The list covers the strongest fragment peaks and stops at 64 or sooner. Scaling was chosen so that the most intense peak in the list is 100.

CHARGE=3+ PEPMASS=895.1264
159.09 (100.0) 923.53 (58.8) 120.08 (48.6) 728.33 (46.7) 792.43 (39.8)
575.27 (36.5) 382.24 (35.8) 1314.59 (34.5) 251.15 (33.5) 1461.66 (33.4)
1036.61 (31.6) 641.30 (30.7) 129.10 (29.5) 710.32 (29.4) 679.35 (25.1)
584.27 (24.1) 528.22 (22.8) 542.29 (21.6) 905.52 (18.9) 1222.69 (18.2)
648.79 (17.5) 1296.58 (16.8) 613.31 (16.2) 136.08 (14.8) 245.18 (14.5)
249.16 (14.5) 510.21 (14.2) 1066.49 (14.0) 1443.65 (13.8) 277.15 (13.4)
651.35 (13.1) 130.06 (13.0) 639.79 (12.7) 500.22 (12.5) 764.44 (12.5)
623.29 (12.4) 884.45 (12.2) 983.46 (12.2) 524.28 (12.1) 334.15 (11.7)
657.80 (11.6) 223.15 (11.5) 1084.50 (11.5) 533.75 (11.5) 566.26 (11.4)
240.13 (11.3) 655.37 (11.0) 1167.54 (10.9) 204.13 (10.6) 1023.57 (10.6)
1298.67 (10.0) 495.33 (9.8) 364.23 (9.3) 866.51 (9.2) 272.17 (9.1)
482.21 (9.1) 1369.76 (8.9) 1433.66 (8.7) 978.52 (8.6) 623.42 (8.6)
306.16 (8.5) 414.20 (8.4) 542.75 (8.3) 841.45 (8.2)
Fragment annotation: y2 +LI (245.18), y3 +H (382.24), y4 +I (495.33), y5 +K (623.42), y7 +NE (866.51), y8 +G (923.53), y9 +L (1036.61), y10 +W (1222.69), y11 +F (1369.76), y17(2+) (978.52), b5 (528.22), b6 +L (641.30), b7 +S (728.33), b10 +PTG (983.46), b11 +T (1084.50), b11(2+) (542.75), b13 +TE (1314.59), b13(2+) (657.80), b14 +F (1461.66), y3-18 (364.23), y8-18 (905.52), b5-18 (510.21), b6-18 (623.29), b7-18 (710.32), b11-18 (1066.49), b11-18(2+) (533.75), b12-18 (1167.54), b12-18(2+) (584.27), b13-18 (1296.58), b13-18(2+) (648.79), b14-18 (1443.65), a5 (500.22), a6 (613.31), a14 (1433.66), internal-HL-28 (223.15), internal-HL (251.15), internal-FW-28 (306.16), internal-FW (334.15), internal-LGNE (414.20), F immonium (120.08), W immonium (159.09)
Rank 1: EGFGHLSPTGTTEFWLGNEKIHLI
Match confidence: 99%
Alternatives: nothing close
Calculated mass: 2682.3442 Da
Share of listed intensity explained: 71%
Backbone bonds with an ion: 14 of 23
Protein: Fibrinogen gamma chain (FGG, P02679)
Location: 239-262
Observed mass: 2682.357 Da
Order not fixed by the main ion series: E1-H5, P8-G10, T12-E13, N18-E19

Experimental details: Species of origin: Homo sapiens. Sample conditions: clinical group: histologically normal; time: fetal; material: liver; extract: basic reversed-phase peptide fractionation; method: basic reversed-phase fractionation, LTQ Orbitrap Elite; fraction: 01. Fragmentation method: HCD.